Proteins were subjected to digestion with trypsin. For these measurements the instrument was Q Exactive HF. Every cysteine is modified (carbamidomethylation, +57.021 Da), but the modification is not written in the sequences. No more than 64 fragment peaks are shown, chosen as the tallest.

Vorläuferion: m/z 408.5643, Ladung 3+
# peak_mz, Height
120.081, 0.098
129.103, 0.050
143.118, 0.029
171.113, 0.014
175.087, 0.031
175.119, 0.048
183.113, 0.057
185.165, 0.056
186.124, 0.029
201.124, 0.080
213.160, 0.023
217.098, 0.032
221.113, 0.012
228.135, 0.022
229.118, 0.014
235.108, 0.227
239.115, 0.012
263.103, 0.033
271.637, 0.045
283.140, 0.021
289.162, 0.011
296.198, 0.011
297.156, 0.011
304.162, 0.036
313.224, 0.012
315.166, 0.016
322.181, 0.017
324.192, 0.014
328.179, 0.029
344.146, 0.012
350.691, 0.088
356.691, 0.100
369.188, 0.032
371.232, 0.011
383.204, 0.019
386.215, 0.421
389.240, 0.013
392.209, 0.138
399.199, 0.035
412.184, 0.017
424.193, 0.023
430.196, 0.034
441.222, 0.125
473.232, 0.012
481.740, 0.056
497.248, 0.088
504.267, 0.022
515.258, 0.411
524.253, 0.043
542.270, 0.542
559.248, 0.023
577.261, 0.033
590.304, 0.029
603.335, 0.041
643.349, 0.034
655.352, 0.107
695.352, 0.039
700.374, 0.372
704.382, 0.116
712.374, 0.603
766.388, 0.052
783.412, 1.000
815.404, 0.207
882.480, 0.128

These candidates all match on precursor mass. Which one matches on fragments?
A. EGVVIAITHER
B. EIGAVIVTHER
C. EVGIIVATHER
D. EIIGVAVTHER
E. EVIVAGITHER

Choice E (EVIVAGITHER).

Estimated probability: 99%
Interpreted peaks:
175.12,y1
304.16,y2
441.22,y3
221.11,y3(2+)
542.27,y4
271.64,y4(2+)
655.35,y5
328.18,y5(2+)
712.37,y6
356.69,y6(2+)
783.41,y7
392.21,y7(2+)
882.48,y8
229.12,b2
424.19,y3-17
524.25,y4-18
695.35,y6-17
766.39,y7-17
383.20,y7-18(2+)
324.19,b3-18
201.12,a2
143.12,int. VA-28
171.11,int. VA
185.17,int. VI-28
213.16,int. VI
228.14,int. VAG
239.12,int. TH